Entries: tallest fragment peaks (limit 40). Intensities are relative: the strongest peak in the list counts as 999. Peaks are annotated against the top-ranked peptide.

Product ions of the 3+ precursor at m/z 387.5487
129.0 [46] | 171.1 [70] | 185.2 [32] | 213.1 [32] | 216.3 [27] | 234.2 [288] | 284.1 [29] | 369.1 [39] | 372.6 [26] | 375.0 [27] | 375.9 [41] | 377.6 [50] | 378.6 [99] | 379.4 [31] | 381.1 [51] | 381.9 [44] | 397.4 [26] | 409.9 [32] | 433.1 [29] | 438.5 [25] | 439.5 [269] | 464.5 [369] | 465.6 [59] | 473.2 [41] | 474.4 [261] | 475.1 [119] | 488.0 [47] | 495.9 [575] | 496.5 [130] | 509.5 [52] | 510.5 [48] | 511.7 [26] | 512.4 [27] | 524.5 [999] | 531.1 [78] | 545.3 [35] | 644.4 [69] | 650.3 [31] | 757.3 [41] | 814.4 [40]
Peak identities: y2 +SK = 234.2; y5 +DWD = 650.3; y7²⁺ +VK = 439.5; y8²⁺ +I = 495.9; y9²⁺ +G = 524.5; b2 +LG = 171.1; b3 +I = 284.1; b8²⁺ = 464.5
Potential peptides:
1. LGIVKDWDSK - 99%
Mods: none
Elemental formula: C53H85N13O16
Theoretical neutral mass: 1159.6237 Da
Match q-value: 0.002
Neutral mass: 1159.624 Da
Residues the ladder does not order: V4-K5, D6-D8, S9-K10

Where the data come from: The study's record names Bathymodiolus thermophilus and Bathymodiolus azoricus. Conditions of this sample: material: gill tissue. The sample was digested using trypsin. Fragment masses are of low resolution, good to about 0.5 m/z.